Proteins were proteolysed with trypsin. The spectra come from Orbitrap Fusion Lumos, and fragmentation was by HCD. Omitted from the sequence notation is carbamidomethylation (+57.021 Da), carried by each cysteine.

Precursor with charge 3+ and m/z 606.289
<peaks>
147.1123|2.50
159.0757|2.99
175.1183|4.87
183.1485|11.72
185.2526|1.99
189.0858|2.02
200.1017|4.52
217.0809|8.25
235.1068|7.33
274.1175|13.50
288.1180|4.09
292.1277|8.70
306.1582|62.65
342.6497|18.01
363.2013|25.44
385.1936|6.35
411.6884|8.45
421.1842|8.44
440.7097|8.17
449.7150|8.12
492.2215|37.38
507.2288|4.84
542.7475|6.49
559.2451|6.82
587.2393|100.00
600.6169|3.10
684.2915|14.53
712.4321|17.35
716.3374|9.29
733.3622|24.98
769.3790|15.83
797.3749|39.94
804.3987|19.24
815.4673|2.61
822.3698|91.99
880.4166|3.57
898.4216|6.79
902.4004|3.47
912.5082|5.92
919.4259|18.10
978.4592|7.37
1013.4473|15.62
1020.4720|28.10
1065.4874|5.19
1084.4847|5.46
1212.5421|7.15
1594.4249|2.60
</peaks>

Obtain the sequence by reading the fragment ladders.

The uncharged mass of the precursor at m/z 606.289 (3+) is 1815.845 Da.

Beginning at water plus a proton (19.018), read the y ions from the C-terminus:
y1 175.1183: +156.1005 = R
y2 306.1582: +131.0399 = M
y3 421.1842: +115.0260 = D
y4 492.2215: +71.0373 = A
y6 733.3622: +241.1407 = tentatively L/I + Q, order unknown
y7 804.3987: +71.0365 = A
y8 919.4259: +115.0272 = D
y9 1020.4720: +101.0461 = T
Last y ion to MH+: 796.38 = an unresolved gap

From the N-terminus, the b series, with one proton (1.007) as its origin:
b? 587.2393: +586.2320 = an unresolved gap
b? 684.2915: +97.0522 = P
b? 797.3749: +113.0834 = L/I
b? 898.4216: +101.0467 = T
b? 1013.4473: +115.0257 = D
b? 1084.4847: +71.0374 = A
b? 1212.5421: +128.0574 = Q

The complement of y 492.2215 lies 113.10 from b 1212.5421: L/I

Combined: {586.2320}PLTDAQLADMR. These steps give only the mass of each gap. Read L as L or I.

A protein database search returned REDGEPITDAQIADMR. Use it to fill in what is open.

586.2320 Da is REDGE, whose residues add up to 586.235.
Calculated mass 1815.842 Da; observed 1815.845 Da.

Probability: 99%
Peak identities: b5 (587.2393); y2 (306.1582); b7 (797.3749); y4 (492.2215); y9 (1020.4720); y6 (733.3622); y7 (804.3987); y8 (919.4259); b6^2+ (342.6497); a7 (769.3790); b9 (1013.4473); b6 (684.2915); y6-NH3 (716.3374); y3 (421.1842); internal-TD (217.0809); b8-H2O^2+ (440.7097); b8^2+ (449.7150); b11 (1212.5421); a5 (559.2451); b8 (898.4216); b10^2+ (542.7475); b10 (1084.4847); y1 (175.1183); b9^2+ (507.2288); internal-AQ (200.1017); internal-TDA (288.1180); b8-H2O (880.4166); y8-NH3 (902.4004); internal-TD-CO (189.0858)